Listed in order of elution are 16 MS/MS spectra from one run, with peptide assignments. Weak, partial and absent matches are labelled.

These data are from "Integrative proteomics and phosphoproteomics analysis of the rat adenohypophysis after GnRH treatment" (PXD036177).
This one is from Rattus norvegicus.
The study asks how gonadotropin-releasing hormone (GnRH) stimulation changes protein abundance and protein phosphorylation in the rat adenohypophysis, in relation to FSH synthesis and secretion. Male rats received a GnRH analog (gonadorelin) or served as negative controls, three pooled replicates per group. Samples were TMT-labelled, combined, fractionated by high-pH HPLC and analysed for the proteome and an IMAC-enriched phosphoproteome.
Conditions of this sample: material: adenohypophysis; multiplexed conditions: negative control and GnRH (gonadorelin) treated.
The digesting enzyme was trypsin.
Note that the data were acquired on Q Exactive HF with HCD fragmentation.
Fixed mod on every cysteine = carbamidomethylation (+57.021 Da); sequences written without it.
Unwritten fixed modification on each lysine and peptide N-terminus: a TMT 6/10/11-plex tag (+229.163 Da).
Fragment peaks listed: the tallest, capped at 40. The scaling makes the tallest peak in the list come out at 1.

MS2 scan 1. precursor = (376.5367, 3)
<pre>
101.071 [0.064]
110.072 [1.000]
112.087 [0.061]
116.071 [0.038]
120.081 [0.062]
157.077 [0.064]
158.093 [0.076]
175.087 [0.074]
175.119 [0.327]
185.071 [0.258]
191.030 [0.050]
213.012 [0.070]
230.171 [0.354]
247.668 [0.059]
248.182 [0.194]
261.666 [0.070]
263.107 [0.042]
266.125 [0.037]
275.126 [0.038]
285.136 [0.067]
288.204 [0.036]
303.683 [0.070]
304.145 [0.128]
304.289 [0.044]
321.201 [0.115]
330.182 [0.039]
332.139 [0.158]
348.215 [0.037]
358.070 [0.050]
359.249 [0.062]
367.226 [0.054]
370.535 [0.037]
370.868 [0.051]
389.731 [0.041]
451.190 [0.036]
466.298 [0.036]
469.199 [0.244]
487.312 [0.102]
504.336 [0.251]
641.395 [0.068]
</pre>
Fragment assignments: no ion series assigned
Candidate: unassigned

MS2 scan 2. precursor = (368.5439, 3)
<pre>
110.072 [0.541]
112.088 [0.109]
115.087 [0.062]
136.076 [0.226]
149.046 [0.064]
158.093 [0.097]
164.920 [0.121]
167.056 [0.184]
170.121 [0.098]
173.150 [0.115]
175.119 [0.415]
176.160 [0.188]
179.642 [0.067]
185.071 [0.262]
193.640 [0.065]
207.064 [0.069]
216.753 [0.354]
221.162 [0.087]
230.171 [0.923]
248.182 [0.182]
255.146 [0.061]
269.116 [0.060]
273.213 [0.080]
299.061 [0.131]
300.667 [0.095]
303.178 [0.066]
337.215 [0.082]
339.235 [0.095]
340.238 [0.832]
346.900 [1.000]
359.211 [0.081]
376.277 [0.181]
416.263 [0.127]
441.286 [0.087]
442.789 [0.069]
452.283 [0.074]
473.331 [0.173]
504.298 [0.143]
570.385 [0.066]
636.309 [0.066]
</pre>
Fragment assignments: no ion series assigned
Candidate: no confident match

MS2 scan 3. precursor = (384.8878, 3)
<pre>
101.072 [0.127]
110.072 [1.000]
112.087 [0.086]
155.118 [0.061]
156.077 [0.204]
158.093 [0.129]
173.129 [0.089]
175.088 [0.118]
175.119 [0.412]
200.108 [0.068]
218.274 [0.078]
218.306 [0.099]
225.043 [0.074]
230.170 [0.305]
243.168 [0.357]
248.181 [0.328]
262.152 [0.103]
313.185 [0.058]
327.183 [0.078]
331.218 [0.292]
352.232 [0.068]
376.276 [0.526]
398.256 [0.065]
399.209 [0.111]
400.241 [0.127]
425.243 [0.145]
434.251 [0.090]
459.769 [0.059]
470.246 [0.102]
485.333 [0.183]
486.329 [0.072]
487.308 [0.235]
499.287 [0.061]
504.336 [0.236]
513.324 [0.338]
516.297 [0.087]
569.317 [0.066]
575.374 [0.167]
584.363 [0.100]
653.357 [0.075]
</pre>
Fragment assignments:
ion	m/z
y(1) +R	175.119
y(2) +S	262.152
y(3) +H	399.209
y(3)(2+)	200.108
y(4) +A	470.246
y(5) +V	569.317
y(1)-17	158.093
imm. H	110.072
imm. R-17	112.087
intact tag	230.170
Candidate: AWPVAHSR
Reliability: moderate, 70%
Next best: n/a

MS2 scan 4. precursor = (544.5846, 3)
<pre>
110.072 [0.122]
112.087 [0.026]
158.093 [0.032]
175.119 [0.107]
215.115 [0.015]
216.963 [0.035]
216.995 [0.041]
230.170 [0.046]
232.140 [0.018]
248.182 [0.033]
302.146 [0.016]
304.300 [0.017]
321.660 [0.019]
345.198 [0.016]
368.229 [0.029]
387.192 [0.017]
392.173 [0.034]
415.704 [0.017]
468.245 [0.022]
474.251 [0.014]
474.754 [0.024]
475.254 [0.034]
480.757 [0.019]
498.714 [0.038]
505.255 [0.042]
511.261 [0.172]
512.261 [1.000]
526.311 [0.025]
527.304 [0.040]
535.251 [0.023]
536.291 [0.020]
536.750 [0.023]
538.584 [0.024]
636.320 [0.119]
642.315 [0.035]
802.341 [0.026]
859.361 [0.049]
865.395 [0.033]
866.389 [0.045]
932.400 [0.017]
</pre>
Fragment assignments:
ion	m/z
y(1) +R	175.119
y(2) +G	232.140
y(3) +C	392.173
y(4) +I	505.255
y(5) +H	642.315
y(5)(2+)	321.660
y(6) +C	802.341
y(7) +G	859.361
y(8)(2+) +H	498.714
b(4)	636.320
b(5)(2+) +H	387.192
b(6)(2+) +G	415.704
y(1)-17	158.093
y(2)-17	215.115
prec-18(3+)	538.584
imm. H	110.072
imm. R-17	112.087
intact tag	230.170
Candidate: GSFDHGCHICGR
Reliability: very high, 99%
Next best: n/a
Modified residues: only the fixed ones | Error: +1.5 ppm | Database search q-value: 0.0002 | Residues the ladder does not order: G1-D4

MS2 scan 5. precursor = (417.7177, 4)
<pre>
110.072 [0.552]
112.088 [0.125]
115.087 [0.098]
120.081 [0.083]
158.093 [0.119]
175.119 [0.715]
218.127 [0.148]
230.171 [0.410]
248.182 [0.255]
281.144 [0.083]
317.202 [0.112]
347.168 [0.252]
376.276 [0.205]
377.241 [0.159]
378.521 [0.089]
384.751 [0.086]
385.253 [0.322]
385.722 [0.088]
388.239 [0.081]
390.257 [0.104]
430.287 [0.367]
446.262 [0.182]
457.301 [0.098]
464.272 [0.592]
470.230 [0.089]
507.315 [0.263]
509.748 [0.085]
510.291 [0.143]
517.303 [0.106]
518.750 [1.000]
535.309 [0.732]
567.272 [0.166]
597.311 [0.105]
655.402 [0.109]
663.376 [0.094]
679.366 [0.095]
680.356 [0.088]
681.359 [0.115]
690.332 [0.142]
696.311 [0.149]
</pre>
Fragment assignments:
ion	m/z
y(1) +R	175.119
y(3) +GD	347.168
y(6) +PHD	696.311
y(8)(2+) +SR	470.230
y(9)(2+) +P	518.750
y(10)(2+) +P	567.272
y(10)(3+)	378.521
b(1) +F	377.241
b(2) +S	464.272
b(3) +A	535.309
y(1)-17	158.093
y(9)-18(2+)	509.748
b(2)-18	446.262
b(3)-18	517.303
a(3)	507.315
int(PSRPHD)	690.332
imm. H	110.072
imm. R-17	112.088
imm. F	120.081
intact tag	230.171
Candidate: FSAPPSRPHDGDR
Reliability: very high, 99%
Next best: n/a
Modified residues: only the fixed ones | Error: +2.3 ppm | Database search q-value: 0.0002 | Residues the ladder does not order: S6-R7, P8-D10, G11-D12

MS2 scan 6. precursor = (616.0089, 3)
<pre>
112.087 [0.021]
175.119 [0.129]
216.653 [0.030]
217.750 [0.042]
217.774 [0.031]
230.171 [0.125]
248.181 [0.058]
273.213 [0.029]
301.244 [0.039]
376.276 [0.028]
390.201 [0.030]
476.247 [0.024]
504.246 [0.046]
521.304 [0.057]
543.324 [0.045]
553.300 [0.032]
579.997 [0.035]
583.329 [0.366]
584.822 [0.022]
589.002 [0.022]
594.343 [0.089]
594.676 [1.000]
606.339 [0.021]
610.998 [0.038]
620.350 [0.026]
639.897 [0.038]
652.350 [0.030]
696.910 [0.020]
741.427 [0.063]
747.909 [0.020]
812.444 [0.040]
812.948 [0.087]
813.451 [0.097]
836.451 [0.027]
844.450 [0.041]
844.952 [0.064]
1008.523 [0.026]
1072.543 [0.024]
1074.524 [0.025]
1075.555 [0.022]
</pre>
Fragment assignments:
ion	m/z
y(1) +R	175.119
y(5)	543.324
y(7) +PT	741.427
b(1) +C	390.201
b(2) +N	504.246
b(5)(2+) +PM(ox)K	553.300
b(7)(2+) +PT	652.350
b(11)(2+)	836.451
a(2)	476.247
prec-64(3+)	594.676
imm. R-17	112.087
intact tag	230.171
Candidate: CNPM(ox)KPTPGTLR
Reliability: high, 90%
Next best: n/a
Modified residues: oxidation on M4 | Error: +2.3 ppm | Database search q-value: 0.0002 | Residues the ladder does not order: P3-K5, P6-T7, P8-L11

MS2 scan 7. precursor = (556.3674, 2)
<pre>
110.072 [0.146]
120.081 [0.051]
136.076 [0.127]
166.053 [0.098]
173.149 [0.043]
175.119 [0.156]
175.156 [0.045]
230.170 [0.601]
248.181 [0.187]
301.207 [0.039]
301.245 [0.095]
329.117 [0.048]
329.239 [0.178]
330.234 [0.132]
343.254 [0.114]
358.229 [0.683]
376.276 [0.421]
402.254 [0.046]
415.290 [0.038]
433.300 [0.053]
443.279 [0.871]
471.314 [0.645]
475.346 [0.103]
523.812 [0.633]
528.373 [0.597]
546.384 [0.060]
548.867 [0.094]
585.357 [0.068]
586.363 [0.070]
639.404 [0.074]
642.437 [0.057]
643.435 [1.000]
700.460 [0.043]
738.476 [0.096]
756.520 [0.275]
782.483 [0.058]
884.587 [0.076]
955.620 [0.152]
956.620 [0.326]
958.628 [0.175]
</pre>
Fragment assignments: no ion series assigned
Candidate: no confident match

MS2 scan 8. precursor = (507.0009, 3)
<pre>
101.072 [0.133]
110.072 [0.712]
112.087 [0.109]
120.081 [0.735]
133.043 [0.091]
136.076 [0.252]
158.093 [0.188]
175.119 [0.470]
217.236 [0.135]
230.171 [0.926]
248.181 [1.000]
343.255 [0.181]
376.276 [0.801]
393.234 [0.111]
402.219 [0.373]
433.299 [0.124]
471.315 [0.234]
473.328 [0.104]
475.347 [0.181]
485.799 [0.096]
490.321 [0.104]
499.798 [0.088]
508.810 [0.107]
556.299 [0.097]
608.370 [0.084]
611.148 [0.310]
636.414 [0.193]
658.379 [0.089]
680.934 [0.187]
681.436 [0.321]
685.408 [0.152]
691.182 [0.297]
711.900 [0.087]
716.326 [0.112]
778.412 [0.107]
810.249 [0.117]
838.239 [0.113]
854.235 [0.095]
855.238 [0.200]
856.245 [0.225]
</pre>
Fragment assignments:
ion	m/z
y(1) +K	376.276
y(2) +V	475.347
intact tag	230.171
Candidate: SGLEKAVK
Reliability: low, 40%
Next best: n/a

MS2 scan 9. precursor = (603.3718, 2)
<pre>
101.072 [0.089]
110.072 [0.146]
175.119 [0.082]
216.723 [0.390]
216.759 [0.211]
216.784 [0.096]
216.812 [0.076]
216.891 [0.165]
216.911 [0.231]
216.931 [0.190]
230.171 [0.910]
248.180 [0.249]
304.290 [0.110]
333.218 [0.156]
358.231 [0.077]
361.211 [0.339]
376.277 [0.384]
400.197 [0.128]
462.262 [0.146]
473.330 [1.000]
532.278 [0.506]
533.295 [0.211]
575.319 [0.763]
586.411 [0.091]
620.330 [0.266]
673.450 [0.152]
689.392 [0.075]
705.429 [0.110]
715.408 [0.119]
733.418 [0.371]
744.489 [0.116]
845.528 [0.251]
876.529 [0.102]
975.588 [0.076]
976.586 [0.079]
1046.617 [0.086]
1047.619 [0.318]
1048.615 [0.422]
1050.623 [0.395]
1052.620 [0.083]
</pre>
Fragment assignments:
ion	m/z
y(1) +K	376.277
y(2) +P	473.330
y(3) +L	586.411
y(4) +S	673.450
y(5) +A	744.489
y(6) +T	845.528
b(1) +M	361.211
b(2) +T	462.262
b(3) +A	533.295
b(4) +S	620.330
b(5) +L	733.418
b(5)-18	715.408
a(1)	333.218
intact tag	230.171
Candidate: MTASLPK
Reliability: very high, 99%
Next best: n/a
Modified residues: only the fixed ones | Error: +2.9 ppm | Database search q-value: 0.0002 | Residues the ladder does not order: none

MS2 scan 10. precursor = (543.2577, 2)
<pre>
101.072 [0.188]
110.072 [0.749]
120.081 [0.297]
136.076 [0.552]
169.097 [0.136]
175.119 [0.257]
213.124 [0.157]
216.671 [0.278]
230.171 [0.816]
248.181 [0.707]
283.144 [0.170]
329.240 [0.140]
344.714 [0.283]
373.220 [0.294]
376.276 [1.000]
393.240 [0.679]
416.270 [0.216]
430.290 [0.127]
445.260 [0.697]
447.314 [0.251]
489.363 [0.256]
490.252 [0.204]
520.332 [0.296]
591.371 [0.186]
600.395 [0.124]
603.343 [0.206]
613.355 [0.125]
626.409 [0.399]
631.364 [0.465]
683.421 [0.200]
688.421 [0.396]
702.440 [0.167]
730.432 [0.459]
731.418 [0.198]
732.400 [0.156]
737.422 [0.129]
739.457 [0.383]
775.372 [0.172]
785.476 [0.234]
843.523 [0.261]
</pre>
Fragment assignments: no ion series assigned
Candidate: not identified

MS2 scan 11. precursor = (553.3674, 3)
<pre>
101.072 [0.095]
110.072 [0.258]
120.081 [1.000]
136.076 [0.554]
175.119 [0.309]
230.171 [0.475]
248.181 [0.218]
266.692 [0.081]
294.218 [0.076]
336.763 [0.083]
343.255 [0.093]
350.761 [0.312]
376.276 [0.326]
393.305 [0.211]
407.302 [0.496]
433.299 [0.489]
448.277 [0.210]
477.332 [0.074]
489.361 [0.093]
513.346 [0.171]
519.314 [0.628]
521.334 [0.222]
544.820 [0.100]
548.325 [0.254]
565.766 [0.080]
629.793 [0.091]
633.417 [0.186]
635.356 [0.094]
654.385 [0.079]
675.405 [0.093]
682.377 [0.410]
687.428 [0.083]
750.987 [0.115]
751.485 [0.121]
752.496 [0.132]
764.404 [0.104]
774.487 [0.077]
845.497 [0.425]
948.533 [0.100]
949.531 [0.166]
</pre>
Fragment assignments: no ion series assigned
Candidate: not identified

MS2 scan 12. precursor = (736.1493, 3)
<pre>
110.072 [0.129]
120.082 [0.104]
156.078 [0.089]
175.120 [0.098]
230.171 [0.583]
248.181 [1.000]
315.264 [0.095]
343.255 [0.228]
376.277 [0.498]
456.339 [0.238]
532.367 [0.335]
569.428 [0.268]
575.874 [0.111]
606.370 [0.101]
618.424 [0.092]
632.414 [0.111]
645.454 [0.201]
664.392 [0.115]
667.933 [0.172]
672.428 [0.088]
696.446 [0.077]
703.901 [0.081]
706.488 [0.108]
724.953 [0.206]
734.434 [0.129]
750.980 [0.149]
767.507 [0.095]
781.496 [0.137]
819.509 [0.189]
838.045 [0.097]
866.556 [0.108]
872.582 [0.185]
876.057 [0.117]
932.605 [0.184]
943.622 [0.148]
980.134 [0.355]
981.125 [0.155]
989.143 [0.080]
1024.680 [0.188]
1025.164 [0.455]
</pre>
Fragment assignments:
ion	m/z
y(1) +K	376.277
y(3) +LR	645.454
y(12)(2+)	876.057
y(13)(2+) +I	932.605
b(1) +I	343.255
b(2) +I	456.339
b(10)(2+)	724.953
b(11)(2+) +I	781.496
b(12)(2+) +L	838.045
a(1)	315.264
intact tag	230.171
Candidate: IIPPPGATKDILRK
Reliability: moderate, 75%
Next best: n/a

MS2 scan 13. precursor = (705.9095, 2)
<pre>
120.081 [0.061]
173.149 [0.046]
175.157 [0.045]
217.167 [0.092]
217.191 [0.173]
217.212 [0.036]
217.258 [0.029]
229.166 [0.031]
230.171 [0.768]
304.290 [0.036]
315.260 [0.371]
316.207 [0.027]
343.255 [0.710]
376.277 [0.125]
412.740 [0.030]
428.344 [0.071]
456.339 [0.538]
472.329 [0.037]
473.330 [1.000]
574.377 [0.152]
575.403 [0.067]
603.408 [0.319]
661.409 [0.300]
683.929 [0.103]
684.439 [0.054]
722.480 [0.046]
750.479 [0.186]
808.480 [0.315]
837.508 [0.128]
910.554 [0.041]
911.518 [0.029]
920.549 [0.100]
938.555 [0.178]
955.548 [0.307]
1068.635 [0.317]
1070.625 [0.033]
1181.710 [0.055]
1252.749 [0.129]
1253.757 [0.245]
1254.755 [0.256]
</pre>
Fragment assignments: no ion series assigned
Candidate: unknown

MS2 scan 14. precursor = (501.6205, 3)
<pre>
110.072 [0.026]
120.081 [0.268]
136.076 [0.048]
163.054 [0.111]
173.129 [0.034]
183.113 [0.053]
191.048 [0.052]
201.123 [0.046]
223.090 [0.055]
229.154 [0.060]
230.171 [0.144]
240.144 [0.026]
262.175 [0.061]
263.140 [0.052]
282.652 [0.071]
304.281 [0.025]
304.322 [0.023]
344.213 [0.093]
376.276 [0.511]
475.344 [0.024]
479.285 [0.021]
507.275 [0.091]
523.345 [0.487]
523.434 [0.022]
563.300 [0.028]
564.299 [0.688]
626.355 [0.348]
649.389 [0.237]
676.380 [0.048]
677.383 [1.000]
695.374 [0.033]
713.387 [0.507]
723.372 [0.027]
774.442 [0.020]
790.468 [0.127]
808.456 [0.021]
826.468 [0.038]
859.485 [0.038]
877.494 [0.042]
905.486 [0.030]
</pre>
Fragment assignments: no ion series assigned
Candidate: unidentified

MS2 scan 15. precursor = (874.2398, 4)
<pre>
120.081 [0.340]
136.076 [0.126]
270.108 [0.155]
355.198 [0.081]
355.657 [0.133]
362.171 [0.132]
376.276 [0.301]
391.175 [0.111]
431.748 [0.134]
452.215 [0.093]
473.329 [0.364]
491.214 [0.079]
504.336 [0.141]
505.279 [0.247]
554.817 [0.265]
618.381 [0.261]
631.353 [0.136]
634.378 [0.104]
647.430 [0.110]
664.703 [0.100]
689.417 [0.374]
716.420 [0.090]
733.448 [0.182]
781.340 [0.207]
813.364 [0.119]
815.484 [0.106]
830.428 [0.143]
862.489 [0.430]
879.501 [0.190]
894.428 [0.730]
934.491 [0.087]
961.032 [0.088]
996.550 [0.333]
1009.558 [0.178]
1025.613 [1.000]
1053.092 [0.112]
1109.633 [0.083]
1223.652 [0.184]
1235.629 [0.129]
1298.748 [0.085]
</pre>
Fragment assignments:
ion	m/z
y(1) +K	376.276
y(2) +P	473.329
y(4) +NE	716.420
y(6) +AM(ox)	934.491
b(13)(2+)	879.501
b(14)(2+) +Y	961.032
b(15)(2+) +A	996.550
b(16)(2+) +I	1053.092
b(17)(2+) +L	1109.633
imm. Y	136.076
Candidate: SGEKPLLGGSLMEYAILSAIAAM(ox)NEPK
Reliability: high, 90%
Next best: n/a
Modified residues: oxidation on M23 | Error: +3.4 ppm | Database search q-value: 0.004 | Residues the ladder does not order: S1-E13, S18-A21, A22-M23, N24-E25
Another precursor seems to contribute: GIAYVEFVDVSSVPLAIGLTGQR/3 at m/z 874.16, with y(6) 631.353, b(4) 634.378, b(5) 733.448, b(6) 862.489, b(7) 1009.558, y(10) 1025.613, b(9) 1223.652, y(13) 1298.748

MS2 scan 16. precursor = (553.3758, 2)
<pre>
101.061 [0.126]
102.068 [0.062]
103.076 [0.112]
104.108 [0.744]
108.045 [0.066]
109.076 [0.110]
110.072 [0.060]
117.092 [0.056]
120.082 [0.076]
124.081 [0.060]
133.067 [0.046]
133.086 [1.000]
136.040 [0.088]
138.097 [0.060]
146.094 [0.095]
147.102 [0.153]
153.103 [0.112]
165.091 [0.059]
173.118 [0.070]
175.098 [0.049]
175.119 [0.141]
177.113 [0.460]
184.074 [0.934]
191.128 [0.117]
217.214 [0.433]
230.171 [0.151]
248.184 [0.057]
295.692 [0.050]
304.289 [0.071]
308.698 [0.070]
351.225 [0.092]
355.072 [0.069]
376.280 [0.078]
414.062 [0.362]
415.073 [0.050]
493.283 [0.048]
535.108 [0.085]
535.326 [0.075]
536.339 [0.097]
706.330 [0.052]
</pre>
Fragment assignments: no ion series assigned
Candidate: unidentified